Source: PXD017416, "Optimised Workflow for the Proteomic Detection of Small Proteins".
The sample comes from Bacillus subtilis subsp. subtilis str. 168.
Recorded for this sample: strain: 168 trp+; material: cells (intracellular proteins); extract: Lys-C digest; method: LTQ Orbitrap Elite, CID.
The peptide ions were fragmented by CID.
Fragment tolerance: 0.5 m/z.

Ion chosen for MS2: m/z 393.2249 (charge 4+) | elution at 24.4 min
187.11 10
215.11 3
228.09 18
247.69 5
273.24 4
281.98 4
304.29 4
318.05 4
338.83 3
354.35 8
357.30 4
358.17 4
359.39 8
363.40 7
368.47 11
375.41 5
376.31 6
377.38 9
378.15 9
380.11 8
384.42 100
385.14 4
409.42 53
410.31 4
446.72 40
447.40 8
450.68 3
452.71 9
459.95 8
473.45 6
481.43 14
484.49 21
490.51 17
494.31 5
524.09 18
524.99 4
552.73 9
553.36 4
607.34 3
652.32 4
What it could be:
1) TLHEGNTPLIHLPK, very strong, 99%
Modifications: none
Chemical formula: C71H116N20O20
Calculated monoisotopic mass: 1568.8675 Da
Precursor mass error: +1.9 ppm
Matched intensity: 31%
Cleavages seen: 7 of 13
Protein: Threonine synthase (thrC, P04990)
Species: Bacillus subtilis
Residues the ladder does not order: H3-E4, G5-N6, P8-I10, L12-K14
Ion assignments:
y7^2: 409.42
y13^3: 490.51
b4: 481.43
b7-18^2: 368.47
a2: 187.11
b7^2: 377.38
y12^3: 452.71
y8^2: 459.95
y4: 494.31
b6: 652.32
y3: 357.30
b2: 215.11